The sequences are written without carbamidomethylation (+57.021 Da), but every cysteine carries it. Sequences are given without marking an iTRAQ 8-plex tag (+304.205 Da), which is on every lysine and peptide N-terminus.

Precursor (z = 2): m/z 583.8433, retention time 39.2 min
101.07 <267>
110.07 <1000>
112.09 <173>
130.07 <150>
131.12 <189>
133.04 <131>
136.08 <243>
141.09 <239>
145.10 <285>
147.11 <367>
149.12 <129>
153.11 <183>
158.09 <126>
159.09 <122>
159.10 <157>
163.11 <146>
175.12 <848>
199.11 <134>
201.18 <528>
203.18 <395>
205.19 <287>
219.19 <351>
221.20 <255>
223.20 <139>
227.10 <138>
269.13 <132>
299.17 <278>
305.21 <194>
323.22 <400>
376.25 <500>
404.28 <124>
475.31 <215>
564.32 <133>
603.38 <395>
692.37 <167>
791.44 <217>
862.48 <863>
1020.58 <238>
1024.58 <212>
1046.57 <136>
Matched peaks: y1 175.12, y4 564.32, y5 692.37, y6 791.44, b1 376.25, b2 475.31, b3 603.38, y1-NH3 158.09, imm. Q 101.07, imm. R-NH3 112.09
Proposed peptide: AVQIFER
Assignment confidence: high, 90%
Modified residues: only the fixed ones | Formula: C46[13C]7H87N14[15N]O14 | Matched intensity: 27% | Protein match: Deoxyguanosine kinase (DGUOK, A0A8C2RJQ0) | Measured neutral mass: 1165.672 Da | Order taken from the database: I4-E6

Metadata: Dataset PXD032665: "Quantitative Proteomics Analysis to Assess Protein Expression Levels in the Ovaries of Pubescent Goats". The sample was obtained from Capra hircus. The sample: strain: Anhui white goat; material: ovary; itraq mix: prepubertal and pubertal ovaries. For digestion, trypsin was used. Instrument: Q Exactive HF.